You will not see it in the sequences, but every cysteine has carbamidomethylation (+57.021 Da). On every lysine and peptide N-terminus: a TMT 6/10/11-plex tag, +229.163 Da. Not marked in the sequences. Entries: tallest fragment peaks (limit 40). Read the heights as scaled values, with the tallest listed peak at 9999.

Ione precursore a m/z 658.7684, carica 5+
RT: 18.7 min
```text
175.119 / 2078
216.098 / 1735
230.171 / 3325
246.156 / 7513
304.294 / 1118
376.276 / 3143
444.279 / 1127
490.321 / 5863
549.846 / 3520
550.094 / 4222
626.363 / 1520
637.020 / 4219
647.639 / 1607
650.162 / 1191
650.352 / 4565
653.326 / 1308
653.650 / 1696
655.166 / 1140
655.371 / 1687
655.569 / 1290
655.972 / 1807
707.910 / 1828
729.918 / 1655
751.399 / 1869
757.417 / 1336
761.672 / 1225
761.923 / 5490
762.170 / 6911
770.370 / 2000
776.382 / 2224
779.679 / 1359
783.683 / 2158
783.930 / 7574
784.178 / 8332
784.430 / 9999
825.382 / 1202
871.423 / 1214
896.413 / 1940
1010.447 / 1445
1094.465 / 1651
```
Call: KATQVGEKPPKDESASEESEAR - 60%
Measured neutral mass: 3288.806 Da
Peak annotations:
```text
175.119 / 2078 <y1>
216.098 / 1735 <unknown>
230.171 / 3325 <intact tag>
246.156 / 7513 <y2>
304.294 / 1118 <unknown>
376.276 / 3143 <unknown>
444.279 / 1127 <unknown>
490.321 / 5863 <unknown>
549.846 / 3520 <unknown>
550.094 / 4222 <unknown>
626.363 / 1520 <unknown>
637.020 / 4219 <unknown>
647.639 / 1607 <unknown>
650.162 / 1191 <unknown>
650.352 / 4565 <unknown>
653.326 / 1308 <unknown>
653.650 / 1696 <unknown>
655.166 / 1140 <p-18^5>
655.371 / 1687 <p-17^5>
655.569 / 1290 <p-17^5 iso1>
655.972 / 1807 <unknown>
707.910 / 1828 <unknown>
729.918 / 1655 <unknown>
751.399 / 1869 <unknown>
757.417 / 1336 <unknown>
761.672 / 1225 <unknown>
761.923 / 5490 <unknown>
762.170 / 6911 <unknown>
770.370 / 2000 <unknown>
776.382 / 2224 <unknown>
779.679 / 1359 <unknown>
783.683 / 2158 <unknown>
783.930 / 7574 <unknown>
784.178 / 8332 <unknown>
784.430 / 9999 <unknown>
825.382 / 1202 <unknown>
871.423 / 1214 <unknown>
896.413 / 1940 <unknown>
1010.447 / 1445 <unknown>
1094.465 / 1651 <y10>
```

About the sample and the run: Taxonomy: Rattus norvegicus. Sample details: material: adenohypophysis; multiplexed conditions: negative control and GnRH (gonadorelin) treated. Digestion protease: trypsin. Spectra were recorded on Q Exactive HF using HCD fragmentation.